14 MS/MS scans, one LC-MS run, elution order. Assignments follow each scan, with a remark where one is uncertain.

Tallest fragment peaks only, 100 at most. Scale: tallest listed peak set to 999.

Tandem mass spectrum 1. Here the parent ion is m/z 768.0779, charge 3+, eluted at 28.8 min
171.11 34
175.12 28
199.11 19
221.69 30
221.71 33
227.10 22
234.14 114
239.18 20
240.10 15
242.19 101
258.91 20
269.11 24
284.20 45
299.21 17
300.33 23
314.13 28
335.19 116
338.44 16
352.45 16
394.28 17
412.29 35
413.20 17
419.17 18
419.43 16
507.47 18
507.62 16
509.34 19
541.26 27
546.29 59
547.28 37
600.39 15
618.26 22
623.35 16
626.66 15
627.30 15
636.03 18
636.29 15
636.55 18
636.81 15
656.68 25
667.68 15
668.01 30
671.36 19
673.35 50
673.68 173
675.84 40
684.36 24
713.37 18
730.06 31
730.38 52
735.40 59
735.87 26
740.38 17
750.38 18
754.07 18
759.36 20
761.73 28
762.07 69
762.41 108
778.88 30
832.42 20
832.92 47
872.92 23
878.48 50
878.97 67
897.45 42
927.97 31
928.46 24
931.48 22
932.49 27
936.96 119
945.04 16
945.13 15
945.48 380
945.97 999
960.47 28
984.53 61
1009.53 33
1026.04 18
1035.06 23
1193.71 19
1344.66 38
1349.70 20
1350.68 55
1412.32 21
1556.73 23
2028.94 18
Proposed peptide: LGIKPESVQPHRPTTN(+0.98)PNTSK
Certainty: favoured, 65%
Other candidates: LGIKPESVQPHRPTTNPN(+0.98)TSK (outside chance, 25%)
The fragments leave the site open.
Peak identities under the best match: b2 (171.11), int(PE) (227.10), y2 (234.14), int(IK) (242.19), b3 (284.20), int(GIK) (299.21), int(PES) (314.13), y3 (335.19), b4-H2O (394.28), b4 (412.29), int(PESV) (413.20), b5 (509.34), int(PESVQ) (541.26), y5 (546.29), y18(3+) (673.68), y12(2+) (675.84), y20(3+) (730.38), precursor-H2O(3+) (762.07), precursor-NH3(3+) (762.41), y15(2+) (832.92), b16(2+) (878.97), y16(2+) (897.45), y17-H2O(2+) (936.96), y17(2+) (945.97), y9 (960.47), b18(2+) (984.53), b19-H2O(2+) (1026.04), b19(2+) (1035.06), y12 (1350.68)

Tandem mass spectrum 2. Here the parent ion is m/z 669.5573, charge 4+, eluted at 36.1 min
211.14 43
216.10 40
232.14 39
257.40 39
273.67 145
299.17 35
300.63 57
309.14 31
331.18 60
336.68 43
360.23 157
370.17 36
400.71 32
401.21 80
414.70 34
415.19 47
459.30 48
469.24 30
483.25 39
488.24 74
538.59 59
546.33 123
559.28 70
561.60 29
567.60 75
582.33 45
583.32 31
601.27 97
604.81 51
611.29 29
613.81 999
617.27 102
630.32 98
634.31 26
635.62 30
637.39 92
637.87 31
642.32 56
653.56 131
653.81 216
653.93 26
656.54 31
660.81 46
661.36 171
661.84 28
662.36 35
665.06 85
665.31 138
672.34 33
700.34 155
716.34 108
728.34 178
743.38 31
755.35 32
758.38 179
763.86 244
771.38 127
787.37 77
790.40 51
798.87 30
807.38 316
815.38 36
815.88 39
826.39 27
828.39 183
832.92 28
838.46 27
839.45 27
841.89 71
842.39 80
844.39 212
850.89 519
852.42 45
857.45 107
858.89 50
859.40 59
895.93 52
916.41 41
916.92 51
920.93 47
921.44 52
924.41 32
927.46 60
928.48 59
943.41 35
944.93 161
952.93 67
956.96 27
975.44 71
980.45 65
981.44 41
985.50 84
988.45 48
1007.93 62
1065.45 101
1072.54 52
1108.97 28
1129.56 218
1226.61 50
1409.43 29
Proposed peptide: none found

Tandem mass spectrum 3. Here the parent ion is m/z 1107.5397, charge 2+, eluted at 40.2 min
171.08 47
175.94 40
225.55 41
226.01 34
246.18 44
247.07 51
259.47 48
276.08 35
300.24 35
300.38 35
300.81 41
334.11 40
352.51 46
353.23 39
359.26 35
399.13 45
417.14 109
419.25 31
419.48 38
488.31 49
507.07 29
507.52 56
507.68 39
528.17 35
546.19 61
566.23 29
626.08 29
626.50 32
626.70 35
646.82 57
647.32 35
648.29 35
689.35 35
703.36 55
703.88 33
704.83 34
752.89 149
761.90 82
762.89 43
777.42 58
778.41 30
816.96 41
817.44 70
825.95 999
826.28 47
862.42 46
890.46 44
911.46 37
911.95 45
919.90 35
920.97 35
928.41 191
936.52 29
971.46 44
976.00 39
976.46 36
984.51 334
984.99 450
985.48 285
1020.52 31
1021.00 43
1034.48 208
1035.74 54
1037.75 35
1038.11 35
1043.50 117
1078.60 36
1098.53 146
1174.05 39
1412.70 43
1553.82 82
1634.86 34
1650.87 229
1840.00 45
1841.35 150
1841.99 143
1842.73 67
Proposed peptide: MDSTEPPYSQK(+14.02)RYEEIVK
Certainty: favoured, 75%
Other candidates: MDSTEPPYSQKR(+14.02)YEEIVK (outside chance, 5%)
The fragments leave the site open.
Peak identities under the best match: y2 (246.18), b2 (247.07), b3 (334.11), y3 (359.26), b4-H2O (417.14), y4 (488.31), b5-H2O (546.19), y12(2+) (777.42), y13-H2O(2+) (816.96), y13-NH3(2+) (817.44), y13(2+) (825.95), y14(2+) (890.46), b15-NH3(2+) (919.90), b15(2+) (928.41), y7 (936.52), y16-NH3(2+) (976.00), y16(2+) (984.51), b17(2+) (1034.48), precursor-H2O(2+) (1098.53), y12 (1553.82), y13 (1650.87)

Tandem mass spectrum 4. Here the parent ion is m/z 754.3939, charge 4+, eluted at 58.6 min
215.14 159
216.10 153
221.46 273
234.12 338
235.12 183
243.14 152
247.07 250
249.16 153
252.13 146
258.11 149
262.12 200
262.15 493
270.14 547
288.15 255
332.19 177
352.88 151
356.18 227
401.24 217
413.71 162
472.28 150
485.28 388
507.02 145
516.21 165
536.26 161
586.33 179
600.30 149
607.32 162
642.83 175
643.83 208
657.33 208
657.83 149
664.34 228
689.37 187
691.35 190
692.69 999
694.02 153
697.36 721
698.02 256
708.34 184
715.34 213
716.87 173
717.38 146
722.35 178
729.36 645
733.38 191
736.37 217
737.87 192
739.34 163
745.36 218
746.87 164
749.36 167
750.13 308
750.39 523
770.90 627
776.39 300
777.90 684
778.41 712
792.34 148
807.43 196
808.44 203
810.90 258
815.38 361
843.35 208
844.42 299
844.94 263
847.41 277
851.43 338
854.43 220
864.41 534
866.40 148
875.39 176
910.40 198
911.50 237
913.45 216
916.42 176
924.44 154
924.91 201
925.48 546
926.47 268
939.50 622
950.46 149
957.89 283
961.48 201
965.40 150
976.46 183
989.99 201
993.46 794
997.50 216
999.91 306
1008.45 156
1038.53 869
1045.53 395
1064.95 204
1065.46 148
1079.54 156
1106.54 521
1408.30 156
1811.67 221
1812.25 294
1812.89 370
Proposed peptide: R(+14.02)GASQASGPLPGPHFPLPGRGEVWGPGYR
Certainty: outside chance, 35%
Peak identities: int(GAS) (216.10), int(PGP) (252.13), b8-H2O(2+) (356.18), b9(2+) (413.71), int(PGPHF) (536.26), y12-NH3(2+) (657.33), b14(2+) (664.34), y19(3+) (692.69), b8 (729.36), b15(2+) (737.87), precursor-NH3(4+) (750.13), precursor-NH3(4+) M+1 (750.39), y14(2+) (770.90), b16-NH3(2+) (777.90), b16-NH3(2+) M+1 (778.41), a10 (911.50), b10 (939.50), y17(2+) (961.48), y18(2+) (989.99), y19(2+) (1038.53)

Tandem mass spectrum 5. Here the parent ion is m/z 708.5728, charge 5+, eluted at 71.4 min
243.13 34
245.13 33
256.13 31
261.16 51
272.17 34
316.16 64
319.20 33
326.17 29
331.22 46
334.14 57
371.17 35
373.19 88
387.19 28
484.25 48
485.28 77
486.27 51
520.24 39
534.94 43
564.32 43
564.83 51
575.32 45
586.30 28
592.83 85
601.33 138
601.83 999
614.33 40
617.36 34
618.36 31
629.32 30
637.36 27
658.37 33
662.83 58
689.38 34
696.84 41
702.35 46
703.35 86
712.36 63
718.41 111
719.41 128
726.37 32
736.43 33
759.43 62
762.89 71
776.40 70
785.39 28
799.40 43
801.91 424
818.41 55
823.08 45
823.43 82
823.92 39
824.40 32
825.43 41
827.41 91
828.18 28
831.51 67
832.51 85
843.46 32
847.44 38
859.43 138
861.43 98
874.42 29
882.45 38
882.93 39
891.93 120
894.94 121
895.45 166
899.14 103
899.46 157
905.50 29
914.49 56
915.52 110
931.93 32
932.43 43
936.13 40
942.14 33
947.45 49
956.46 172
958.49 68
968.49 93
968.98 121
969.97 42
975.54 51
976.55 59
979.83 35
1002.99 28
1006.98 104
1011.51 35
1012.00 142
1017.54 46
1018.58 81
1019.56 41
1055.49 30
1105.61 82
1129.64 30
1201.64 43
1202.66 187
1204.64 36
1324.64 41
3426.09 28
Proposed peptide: TKPFQLQLDAFEVEKQALLNEHGAAQEQLNK selected as M+1
Certainty: uncertain, 60%
Peak identities: y4-NH3(2+) (243.13), y2 (261.16), y13(2+) (726.37), y21(3+) (799.40), y15(2+) (818.41), y22(3+) (823.08), b14(2+) (823.92), b7 (843.46), y23(3+) (861.43), y16(2+) (882.45), y24(3+) (899.14), y9 (958.49)

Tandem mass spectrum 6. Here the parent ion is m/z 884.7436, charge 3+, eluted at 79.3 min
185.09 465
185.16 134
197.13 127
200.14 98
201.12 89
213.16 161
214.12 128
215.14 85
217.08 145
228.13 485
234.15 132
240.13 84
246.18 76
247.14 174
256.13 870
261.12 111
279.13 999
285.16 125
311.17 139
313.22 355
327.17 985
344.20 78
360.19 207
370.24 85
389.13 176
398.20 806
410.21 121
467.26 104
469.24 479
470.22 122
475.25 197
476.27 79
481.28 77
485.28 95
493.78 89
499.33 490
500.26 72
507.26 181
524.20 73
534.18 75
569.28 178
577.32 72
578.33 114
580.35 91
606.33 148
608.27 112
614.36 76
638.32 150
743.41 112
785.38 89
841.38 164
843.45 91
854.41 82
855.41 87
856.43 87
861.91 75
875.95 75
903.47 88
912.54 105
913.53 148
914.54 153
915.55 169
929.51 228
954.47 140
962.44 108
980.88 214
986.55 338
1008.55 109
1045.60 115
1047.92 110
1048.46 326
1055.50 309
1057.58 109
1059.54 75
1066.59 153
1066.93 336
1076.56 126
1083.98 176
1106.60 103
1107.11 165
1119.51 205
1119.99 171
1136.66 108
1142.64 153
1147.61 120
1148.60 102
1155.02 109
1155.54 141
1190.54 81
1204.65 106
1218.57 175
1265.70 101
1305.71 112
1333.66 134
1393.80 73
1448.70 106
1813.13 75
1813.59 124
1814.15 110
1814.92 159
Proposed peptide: MASKFMGKTDGDYYTLDDMFVSK selected as M+2
Certainty: uncertain, 60%
Peak identities: y2 (234.15), y7 (841.38), y8 (954.47), y9 (1055.50), y10 (1218.57)

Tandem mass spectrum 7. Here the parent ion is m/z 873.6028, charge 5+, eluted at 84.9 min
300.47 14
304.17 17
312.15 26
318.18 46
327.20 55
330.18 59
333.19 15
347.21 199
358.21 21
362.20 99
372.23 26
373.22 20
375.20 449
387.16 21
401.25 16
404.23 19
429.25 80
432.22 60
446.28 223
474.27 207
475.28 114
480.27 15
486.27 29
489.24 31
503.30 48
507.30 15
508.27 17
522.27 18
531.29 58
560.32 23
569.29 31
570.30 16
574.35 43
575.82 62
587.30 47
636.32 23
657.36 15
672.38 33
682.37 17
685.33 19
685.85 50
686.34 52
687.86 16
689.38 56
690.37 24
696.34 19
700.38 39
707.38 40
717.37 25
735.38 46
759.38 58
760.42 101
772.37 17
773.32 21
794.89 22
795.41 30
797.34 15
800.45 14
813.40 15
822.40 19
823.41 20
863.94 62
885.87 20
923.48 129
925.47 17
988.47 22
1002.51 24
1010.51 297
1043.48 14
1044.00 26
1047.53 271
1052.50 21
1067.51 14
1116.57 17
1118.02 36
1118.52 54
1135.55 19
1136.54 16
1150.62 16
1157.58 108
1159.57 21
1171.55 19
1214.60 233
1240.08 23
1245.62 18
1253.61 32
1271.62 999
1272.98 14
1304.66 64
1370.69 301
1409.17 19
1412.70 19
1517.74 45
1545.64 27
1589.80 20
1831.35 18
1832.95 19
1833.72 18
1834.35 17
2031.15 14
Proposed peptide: RHPLFSDVDWENLQHQTMPFIPQPDDETDTSYFEAR selected as M+2
Certainty: probable, 85%
PTMs: none
Monoisotopic mass: 4360.9760 Da
Bond coverage: 11 of 35
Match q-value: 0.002
Peak identities: y3 (375.20), y4 (522.27), y5 (685.33), y6 (772.37), y13(2+) (773.32), y15(2+) (885.87), b17-H2O(2+) (1043.48), b17-NH3(2+) (1044.00), b17(2+) (1052.50), b9 (1067.51), b18(2+) (1118.02), b18(2+) M+1 (1118.52), b20(2+) (1240.08), b10 (1253.61), b23(2+) (1409.17), y13 (1545.64)

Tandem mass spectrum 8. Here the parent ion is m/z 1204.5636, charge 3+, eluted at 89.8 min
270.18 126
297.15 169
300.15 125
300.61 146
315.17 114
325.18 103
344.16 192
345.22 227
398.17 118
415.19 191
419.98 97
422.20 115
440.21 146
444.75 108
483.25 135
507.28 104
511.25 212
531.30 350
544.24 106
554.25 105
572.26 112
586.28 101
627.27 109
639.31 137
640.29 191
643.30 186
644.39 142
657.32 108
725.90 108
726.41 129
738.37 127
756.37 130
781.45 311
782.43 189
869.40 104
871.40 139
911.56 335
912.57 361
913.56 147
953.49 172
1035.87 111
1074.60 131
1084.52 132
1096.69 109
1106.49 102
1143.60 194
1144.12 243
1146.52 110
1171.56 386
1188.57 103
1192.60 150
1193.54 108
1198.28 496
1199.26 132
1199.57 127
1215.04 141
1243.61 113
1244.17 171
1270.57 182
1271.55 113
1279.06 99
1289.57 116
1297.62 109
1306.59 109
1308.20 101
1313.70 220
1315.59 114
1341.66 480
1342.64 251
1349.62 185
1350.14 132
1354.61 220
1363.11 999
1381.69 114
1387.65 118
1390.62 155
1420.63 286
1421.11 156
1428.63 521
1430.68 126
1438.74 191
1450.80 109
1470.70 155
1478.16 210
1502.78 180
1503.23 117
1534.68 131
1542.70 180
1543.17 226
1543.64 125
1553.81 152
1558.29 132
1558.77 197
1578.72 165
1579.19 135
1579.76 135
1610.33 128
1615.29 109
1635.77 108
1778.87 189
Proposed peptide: IAGTNAEVM(+15.99)PAQWE(-18.01)FQIGPCEGISMGDHLWVAR
Certainty: outside chance, 20%
Other candidates: IAGTNAEVMP(+15.99)AQWE(-18.01)FQIGPCEGISMGDHLWVAR (outside chance, 5%)
The fragments leave the site open.
Peak identities under the best match: int(PAQ) (297.15), int(AEV) (300.15), b4-H2O (325.18), int(AGTN) (344.16), y3 (345.22), b5-NH3 (440.21), b6-NH3 (511.25), y4 (531.30), y10(2+) (586.28), b7-H2O (639.31), b7-NH3 (640.29), y5 (644.39), b7 (657.32), b8-H2O (738.37), b8 (756.37), y6 (781.45), y8 (953.49), y9 (1084.52), y10 (1171.56), b12 (1199.57), y23-H2O(2+) (1297.62), y23(2+) (1306.59), y12 (1341.66), y25(2+) (1428.63), y13 (1470.70), y26(2+) (1478.16), y27(2+) (1542.70)

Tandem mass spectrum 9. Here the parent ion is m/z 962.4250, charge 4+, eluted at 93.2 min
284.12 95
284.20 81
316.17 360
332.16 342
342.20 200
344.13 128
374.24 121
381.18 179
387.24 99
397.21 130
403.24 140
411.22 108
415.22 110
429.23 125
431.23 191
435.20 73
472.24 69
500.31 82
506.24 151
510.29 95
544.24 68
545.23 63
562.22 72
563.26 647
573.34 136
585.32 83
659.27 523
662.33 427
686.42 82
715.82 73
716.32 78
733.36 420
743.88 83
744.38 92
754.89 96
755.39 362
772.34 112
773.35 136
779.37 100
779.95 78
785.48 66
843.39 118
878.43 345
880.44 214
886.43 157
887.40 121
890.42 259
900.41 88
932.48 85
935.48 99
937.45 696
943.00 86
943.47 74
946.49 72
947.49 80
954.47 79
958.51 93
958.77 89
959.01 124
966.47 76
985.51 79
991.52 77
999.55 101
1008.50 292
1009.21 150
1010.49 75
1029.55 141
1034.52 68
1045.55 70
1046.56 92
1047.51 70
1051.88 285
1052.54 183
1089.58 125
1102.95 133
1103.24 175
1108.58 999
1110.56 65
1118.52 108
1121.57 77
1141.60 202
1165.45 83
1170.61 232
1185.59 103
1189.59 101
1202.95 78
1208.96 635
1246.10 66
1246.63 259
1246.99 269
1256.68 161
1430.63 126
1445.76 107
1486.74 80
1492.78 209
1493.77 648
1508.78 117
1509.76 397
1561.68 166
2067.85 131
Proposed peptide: ACGKAGCALLGGET(-18.01)AEM(+15.99)PDMYPPGEYDLAGFAVGAMER
Certainty: outside chance, 10%
Other candidates: ACGKAGCALLGGE(-18.01)TAEM(+15.99)PDMYPPGEYDLAGFAVGAMER (outside chance, 10%); ACGKAGCALLGGETAE(-18.01)M(+15.99)PDMYPPGEYDLAGFAVGAMER (outside chance, 10%); ACGKAGCALLGGE(-18.01)TAEMPDM(+15.99)YPPGEYDLAGFAVGAMER (outside chance, 5%)
The fragments leave the site open.
Peak identities under the best match: int(ET(-18.01)A) (284.12), int(LLG) (284.20), int(PDM) (344.13), int(PPGE) (381.18), y3 (435.20), y4 (506.24), int(PGEYD) (562.22), y5 (563.26), int(PPGEYD) (659.27), y6 (662.33), y7 (733.36), b17-H2O(2+) (772.34), y8 (880.44), y17(2+) (890.42), y9 (937.45), y10 (1008.50), y11 (1121.57), b17 (1561.68), b21 (2067.85)

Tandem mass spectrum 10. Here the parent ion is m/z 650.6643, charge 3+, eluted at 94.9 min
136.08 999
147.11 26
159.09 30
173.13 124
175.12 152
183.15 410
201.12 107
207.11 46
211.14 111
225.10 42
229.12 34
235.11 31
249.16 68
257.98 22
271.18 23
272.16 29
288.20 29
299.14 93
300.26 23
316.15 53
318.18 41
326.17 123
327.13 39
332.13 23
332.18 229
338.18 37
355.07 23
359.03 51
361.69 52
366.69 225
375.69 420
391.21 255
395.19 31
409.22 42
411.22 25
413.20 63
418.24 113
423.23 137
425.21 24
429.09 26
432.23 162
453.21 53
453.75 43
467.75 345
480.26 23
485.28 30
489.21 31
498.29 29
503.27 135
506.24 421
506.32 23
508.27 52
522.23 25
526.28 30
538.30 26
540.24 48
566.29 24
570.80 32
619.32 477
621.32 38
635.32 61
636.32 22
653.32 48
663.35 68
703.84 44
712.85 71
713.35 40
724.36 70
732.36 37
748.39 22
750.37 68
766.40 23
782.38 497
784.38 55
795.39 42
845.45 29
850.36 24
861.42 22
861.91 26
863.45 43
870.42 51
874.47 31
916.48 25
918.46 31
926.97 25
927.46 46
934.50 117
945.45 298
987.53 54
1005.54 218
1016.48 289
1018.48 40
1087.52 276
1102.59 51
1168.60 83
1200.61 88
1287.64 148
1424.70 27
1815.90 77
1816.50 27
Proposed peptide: PLDSIHSLAAYYIDCIR
Certainty: secure, 99%
PTMs: none
Monoisotopic mass: 1948.9717 Da
Bond coverage: 16 of 16
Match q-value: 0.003
Peptide ends: one end was not made by the enzyme
Peak identities: immonium Y (136.08), int(SI-CO) (173.13), y1 (175.12), a2 (183.15), int(SI) (201.12), int(AY-CO) (207.11), b2 (211.14), int(HS) (225.10), int(LD) (229.12), int(AY) (235.11), y2-NH3 (271.18), int(SLA) (272.16), y2 (288.20), int(YY-CO) (299.14), int(LDS) (316.15), b3 (326.17), int(YY) (327.13), int(IDC) (332.13), b6(2+) (332.18), int(SIH) (338.18), b7-H2O(2+) (366.69), b7(2+) (375.69), y3 (391.21), b4-H2O (395.19), b4 (413.20), b8-H2O(2+) (423.23), int(SIHS) (425.21), b8(2+) (432.23), int(DSIH) (453.21), b9(2+) (467.75), y4-NH3 (489.21), a5 (498.29), b10(2+) (503.27), y4 (506.24), b5-H2O (508.27), b5 (526.28), y5 (619.32), y11-H2O(2+) (635.32), b6 (663.35), y12-H2O(2+) (703.84), y12(2+) (712.85), b7-H2O (732.36), b7 (750.37), y6 (782.38), b8-H2O (845.45), y15-H2O(2+) (861.42), y15-NH3(2+) (861.91), b8 (863.45), y15(2+) (870.42), b9-H2O (916.48), y16-NH3(2+) (918.46), y16(2+) (926.97), b9 (934.50), y7 (945.45), b10-H2O (987.53), b10 (1005.54), y8 (1016.48), y9 (1087.52), b11 (1168.60), y10 (1200.61), y11 (1287.64), y12 (1424.70)

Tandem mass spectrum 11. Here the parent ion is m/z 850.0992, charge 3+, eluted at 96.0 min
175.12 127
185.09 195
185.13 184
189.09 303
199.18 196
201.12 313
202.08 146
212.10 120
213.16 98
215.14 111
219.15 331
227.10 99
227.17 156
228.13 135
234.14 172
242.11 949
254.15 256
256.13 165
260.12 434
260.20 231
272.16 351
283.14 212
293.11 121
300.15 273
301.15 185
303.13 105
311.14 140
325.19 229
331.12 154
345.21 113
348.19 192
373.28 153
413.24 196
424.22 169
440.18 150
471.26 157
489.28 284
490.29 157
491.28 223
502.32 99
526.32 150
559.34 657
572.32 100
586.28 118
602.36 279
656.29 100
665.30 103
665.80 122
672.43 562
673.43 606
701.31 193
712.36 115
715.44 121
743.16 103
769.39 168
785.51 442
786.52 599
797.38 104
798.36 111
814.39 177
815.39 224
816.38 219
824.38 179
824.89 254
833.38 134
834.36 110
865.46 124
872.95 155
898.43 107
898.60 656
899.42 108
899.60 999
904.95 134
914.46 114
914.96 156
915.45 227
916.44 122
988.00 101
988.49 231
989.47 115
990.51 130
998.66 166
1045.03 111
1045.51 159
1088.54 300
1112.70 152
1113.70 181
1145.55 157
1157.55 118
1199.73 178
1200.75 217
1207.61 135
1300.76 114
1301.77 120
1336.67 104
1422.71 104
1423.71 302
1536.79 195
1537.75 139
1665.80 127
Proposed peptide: STAISLFYELSENDLNFIKQ(+0.98)SK
Certainty: favoured, 75%
Other candidates: STAISLFYELSENDLN(+0.98)FIKQSK (outside chance, 20%)
The fragments leave the site open.
Peak identities under the best match: b2 (189.09), y2 (234.14), b3-H2O (242.11), b3 (260.12), y4 (491.28), y12(2+) (712.36), y7 (865.46), y15(2+) (914.96), y16(2+) (988.49), y17(2+) (1045.03), y18(2+) (1088.54), y10 (1207.61), y11 (1336.67), y12 (1423.71), y13 (1536.79), y14 (1665.80)

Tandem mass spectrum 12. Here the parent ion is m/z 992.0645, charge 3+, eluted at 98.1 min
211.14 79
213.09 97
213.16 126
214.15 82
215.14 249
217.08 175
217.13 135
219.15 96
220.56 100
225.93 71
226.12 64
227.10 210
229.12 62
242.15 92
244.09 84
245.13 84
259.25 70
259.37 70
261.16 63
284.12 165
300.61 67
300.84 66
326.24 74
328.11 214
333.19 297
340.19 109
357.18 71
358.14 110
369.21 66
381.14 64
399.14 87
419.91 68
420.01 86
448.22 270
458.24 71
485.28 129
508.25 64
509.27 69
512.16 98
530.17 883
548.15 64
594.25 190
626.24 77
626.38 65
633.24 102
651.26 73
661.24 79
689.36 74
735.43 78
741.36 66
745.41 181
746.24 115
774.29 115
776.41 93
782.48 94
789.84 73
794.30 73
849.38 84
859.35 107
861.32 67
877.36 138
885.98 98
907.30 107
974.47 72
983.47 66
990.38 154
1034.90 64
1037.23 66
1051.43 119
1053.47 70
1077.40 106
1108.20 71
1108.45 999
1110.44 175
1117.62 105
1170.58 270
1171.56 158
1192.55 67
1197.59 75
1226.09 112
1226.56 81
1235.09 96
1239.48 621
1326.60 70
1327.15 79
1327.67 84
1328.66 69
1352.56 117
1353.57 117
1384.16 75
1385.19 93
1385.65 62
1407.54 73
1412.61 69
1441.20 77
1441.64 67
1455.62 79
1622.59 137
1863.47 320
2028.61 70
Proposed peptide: SEPDDSDPFSFDGPEIM(+15.99)GCT(-18.01)GCQIDWK
Certainty: outside chance, 35%
Peak identities: b2 (217.08), y2 (333.19), y3 (448.22), y5 (689.36), b7 (746.24), y14(2+) (789.84), y7 (849.38), b9 (990.38), b10 (1077.40), y11 (1239.48), y12 (1352.56), y12 M+1 (1353.57), b15 (1622.59)

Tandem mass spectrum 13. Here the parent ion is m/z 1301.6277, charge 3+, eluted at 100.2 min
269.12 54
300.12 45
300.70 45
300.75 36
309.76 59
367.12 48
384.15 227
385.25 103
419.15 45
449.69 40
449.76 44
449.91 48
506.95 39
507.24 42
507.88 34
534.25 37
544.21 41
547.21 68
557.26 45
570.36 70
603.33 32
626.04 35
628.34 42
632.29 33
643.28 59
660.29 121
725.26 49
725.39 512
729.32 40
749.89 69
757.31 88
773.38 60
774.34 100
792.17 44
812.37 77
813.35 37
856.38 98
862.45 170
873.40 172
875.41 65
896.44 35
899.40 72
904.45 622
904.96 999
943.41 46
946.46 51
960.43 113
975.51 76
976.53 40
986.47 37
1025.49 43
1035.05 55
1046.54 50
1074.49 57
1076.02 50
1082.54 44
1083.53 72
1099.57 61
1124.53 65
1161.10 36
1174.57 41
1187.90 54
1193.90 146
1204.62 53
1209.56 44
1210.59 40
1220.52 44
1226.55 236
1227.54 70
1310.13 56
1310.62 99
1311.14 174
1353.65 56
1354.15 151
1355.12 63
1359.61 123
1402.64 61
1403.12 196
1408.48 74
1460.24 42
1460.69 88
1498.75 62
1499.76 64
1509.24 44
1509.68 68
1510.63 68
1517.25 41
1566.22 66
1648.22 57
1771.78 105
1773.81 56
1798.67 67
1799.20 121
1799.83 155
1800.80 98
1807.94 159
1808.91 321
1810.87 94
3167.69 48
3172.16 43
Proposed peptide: LLPNGDYLNVSPSDAVTTGT(+79.97)PPDFFSAALHPGGEPLR
Certainty: uncertain, 45%
Other candidates: LLPNGDYLNVSPSDAVT(+79.97)TGTPPDFFSAALHPGGEPLR (outside chance, 20%); LLPNGDYLNVSPSDAVTT(+79.97)GTPPDFFSAALHPGGEPLR (outside chance, 20%)
The fragments leave the site open.
Peak identities under the best match: int(PNG) (269.12), int(PNGD) (384.15), y3 (385.25), int(PNGDY) (547.21), y6 (628.34), int(PNGDYL) (660.29), y7 (725.39), y14(2+) (749.89), b7 (773.38), y8 (862.45), y17(2+) (904.45), y17(2+) M+1 (904.96), y9 (975.51), b10-NH3 (1082.54), b10 (1099.57), y21(2+) (1124.53), y12 (1204.62), y23(2+) (1209.56), y26-H3PO4(2+) (1310.13), y25(2+) (1310.62), b13-NH3 (1353.65), y27(2+) (1402.64), y29-H3PO4(2+) (1460.24), y14 (1498.75), y14 M+1 (1499.76), b35-NH3(2+) (1799.83), y17 (1807.94)

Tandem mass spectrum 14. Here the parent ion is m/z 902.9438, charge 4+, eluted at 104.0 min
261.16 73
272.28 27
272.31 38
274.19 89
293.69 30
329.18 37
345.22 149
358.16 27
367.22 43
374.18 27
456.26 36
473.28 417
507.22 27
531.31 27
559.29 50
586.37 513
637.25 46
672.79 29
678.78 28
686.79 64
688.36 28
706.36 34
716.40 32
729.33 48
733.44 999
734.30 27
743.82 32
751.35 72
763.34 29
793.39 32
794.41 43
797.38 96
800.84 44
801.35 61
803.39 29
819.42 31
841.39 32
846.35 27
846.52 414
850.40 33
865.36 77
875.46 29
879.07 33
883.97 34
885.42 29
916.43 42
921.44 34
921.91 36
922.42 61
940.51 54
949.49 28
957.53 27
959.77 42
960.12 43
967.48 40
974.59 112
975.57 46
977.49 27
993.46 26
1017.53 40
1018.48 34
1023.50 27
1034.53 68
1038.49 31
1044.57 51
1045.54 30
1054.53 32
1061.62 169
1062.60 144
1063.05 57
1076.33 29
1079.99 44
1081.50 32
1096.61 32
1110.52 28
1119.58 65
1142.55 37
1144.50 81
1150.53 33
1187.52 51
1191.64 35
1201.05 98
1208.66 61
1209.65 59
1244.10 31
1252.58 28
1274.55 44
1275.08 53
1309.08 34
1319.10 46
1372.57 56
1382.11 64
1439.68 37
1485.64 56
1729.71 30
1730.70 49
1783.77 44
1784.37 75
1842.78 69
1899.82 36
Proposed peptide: NADCS(-18.01)SGP(+15.99)GQRVCVIDEIGKMELFSQLFIQAVR
Certainty: uncertain, 40%
Peak identities: int(LF) (261.16), y2 (274.19), y5(2+) (293.69), int(SQL) (329.18), y3 (345.22), int(IDE) (358.16), y6(2+) (367.22), int(MEL) (374.18), y4-NH3 (456.26), y4 (473.28), y9(2+) (531.31), y5 (586.37), b13(2+) (637.25), b14(2+) (686.79), y6-NH3 (716.40), y6 (733.44), b22(3+) (763.34), b16(2+) (800.84), b16(2+) M+1 (801.35), y7 (846.52), b17(2+) (865.36), y15-NH3(2+) (875.46), b25(3+) (879.07), y15(2+) (883.97), b18(2+) (921.91), y8 (974.59), y9-NH3 (1044.57), y9 (1061.62), b21(2+) (1079.99), b22(2+) (1144.50), y10-NH3 (1191.64), b23(2+) (1201.05), y10 (1208.66), b25-H2O(2+) (1309.08), b14 (1372.57), b26(2+) (1382.11), b15 (1485.64), b17 (1729.71), b17 M+1 (1730.70), b18 (1842.78), b19 (1899.82)

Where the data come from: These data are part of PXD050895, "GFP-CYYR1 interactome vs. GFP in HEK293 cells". Source organism: Homo sapiens. Sample conditions: strain: HEK293; material: cell lysate; extract: GFP-Trap affinity pull-down. Proteins were proteolysed with trypsin. Mass spectrometer: Q Exactive HF-X. Fragmentation method: HCD.